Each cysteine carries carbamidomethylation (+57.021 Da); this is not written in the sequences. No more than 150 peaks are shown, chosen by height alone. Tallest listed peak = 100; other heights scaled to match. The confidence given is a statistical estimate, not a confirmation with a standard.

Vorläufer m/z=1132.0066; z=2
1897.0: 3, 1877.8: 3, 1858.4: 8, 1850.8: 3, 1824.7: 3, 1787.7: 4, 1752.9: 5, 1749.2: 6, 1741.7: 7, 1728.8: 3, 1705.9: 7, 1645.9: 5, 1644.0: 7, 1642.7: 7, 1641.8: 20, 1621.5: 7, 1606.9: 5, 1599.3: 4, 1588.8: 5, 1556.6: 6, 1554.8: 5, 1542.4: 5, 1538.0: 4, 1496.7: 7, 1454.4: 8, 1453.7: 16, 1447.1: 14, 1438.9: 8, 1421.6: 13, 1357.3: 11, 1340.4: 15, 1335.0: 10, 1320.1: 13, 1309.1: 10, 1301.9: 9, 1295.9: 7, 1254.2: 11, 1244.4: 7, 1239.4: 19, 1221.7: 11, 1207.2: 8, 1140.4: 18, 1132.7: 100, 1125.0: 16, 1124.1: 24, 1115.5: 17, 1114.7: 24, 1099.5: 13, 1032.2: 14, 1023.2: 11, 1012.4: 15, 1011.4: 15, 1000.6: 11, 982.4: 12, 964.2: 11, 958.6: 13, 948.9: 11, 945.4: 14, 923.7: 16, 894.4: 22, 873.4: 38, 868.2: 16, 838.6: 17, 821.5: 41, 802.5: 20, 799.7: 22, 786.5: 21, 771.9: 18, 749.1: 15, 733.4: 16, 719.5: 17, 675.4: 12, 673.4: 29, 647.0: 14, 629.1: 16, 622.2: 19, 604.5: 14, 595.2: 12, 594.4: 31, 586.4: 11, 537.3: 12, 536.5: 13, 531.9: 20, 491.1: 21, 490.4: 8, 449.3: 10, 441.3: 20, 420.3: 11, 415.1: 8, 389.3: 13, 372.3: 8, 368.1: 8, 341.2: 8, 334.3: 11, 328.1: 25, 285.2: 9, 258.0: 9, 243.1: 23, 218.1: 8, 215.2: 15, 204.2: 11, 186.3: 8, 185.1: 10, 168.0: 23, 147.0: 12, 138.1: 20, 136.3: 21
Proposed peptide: IEESYSTNTDSYAEHFIEK, probability 99%
Monoisotopic mass: 2261.9964 Da | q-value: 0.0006 | From protein: Basigin (bsg, A0A0R4ICR8) | Observed mass: 2261.999 Da
Marked peaks: 147.0 [y1], 215.2 [a2], 243.1 [b2], 389.3 [y3], 441.3 [b4-18], 536.5 [y4], 622.2 [b5], 673.4 [y5], 802.5 [y6], 821.5 [y14^2+], 873.4 [y7], 1011.4 [y17^2+], 1140.4 [b10], 1453.7 [y12], 1554.8 [y13], 1641.8 [y14], 1642.7 [y14 isotope], 1787.7 [y15-17]

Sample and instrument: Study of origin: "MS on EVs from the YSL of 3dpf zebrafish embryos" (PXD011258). Sample organism: Danio rerio. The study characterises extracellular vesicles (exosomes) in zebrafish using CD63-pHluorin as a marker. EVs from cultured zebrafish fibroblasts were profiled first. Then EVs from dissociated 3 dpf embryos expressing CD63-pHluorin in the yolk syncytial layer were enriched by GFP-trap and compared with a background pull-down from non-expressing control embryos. The sample: material: extracellular vesicles. Proteolytic enzyme: trypsin. Note that the data were acquired on LTQ Orbitrap with HCD fragmentation. Low-resolution MS/MS; allow 0.5 m/z on fragment masses.